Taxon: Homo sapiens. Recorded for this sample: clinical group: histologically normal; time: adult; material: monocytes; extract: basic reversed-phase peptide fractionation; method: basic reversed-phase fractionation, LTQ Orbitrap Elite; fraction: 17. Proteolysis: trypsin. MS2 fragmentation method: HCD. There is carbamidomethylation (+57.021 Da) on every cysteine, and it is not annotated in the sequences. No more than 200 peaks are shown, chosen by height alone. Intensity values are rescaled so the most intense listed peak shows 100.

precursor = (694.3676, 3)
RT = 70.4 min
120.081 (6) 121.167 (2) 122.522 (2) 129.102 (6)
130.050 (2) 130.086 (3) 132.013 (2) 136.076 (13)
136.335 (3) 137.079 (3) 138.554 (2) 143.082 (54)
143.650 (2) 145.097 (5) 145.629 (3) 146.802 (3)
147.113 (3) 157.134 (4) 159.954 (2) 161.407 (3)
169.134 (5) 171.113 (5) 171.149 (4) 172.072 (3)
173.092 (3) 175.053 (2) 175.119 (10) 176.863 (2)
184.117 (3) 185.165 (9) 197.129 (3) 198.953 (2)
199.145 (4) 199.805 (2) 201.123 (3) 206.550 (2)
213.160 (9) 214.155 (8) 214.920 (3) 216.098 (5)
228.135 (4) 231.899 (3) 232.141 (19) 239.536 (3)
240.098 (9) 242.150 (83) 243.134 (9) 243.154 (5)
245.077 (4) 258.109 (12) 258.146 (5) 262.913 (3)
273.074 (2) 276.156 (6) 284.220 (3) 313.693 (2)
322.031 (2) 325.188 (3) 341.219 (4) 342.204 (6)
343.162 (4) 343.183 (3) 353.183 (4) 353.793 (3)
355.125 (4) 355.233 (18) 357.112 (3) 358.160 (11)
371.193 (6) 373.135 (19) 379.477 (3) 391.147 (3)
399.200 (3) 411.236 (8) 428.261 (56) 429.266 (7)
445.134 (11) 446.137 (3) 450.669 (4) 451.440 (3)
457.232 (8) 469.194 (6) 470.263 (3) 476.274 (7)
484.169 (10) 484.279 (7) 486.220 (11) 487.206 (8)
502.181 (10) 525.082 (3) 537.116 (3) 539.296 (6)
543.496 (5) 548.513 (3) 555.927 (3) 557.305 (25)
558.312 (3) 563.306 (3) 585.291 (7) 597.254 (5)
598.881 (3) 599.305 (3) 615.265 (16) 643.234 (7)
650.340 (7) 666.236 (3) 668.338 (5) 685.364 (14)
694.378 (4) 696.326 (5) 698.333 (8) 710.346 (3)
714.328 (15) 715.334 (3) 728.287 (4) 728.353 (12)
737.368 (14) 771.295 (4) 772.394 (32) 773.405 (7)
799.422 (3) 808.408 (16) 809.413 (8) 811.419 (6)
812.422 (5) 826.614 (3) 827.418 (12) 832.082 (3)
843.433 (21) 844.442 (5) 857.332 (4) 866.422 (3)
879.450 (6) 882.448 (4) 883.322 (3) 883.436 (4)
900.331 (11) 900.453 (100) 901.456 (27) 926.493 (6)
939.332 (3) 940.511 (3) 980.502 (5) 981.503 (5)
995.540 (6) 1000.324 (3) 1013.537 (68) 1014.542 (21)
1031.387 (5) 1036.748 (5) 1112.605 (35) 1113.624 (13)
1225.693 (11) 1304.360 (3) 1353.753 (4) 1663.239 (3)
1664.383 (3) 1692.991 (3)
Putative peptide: (carb)-VVIEDEQLVLGASQEPVGR
Estimated confidence: 99%
Alternative assignments: n/a
Calculated mass: 2080.0800 Da; Precursor mass error: +0.4 ppm; Cleavages seen: 17 of 18; Protein: Twinfilin-2 (TWF2, Q6IBS0); Measured neutral mass: 2080.081 Da; Residues the ladder does not order: P16-V17
Annotated peaks: 900.453 [y9], 242.150 [b2], 1013.537 [y10], 428.261 [y4], 143.082 [b1], 1112.605 [y11], 772.394 [y7], 901.456 [y9 isotope], 557.305 [y5], 843.433 [y8], 1014.542 [y10 isotope], 373.135 [internal DEQ], 232.141 [y2], 355.233 [b3], 685.364 [y6], 258.109 [internal EQ], 728.353 [b6], 486.220 [internal DEQL], 1225.693 [y12], 358.160 [internal IED], 175.119 [y1], 502.181 [internal EDEQ], 185.165 [internal VI-CO], 213.160 [internal VI], 240.098 [internal EQ-H2O], 243.134 [internal IE], 214.155 [a2], 487.206 [internal IEDE], 457.232 [internal VIED], 411.236 [y4-NH3], 484.279 [b4], 429.266 [y4 isotope], 371.193 [internal EQL], 539.296 [y5-H2O], 342.204 [internal VIE], 216.098 [internal SQ], 844.442 [y8 isotope], 169.134 [internal PV-CO], 243.154 [b2 isotope], 171.113 [internal LG], 668.338 [y6-NH3], 341.219 [internal QLV], 353.183 [internal EQL-H2O], 245.077 [internal ED], 883.436 [y9-NH3], 355.125 [internal DEQ-H2O], 882.448 [y9-H2O], 1353.753 [y13], 558.312 [y5 isotope], 599.305 [b5], 197.129 [internal PV], 470.263 [internal EQLV], 343.183 [y6++]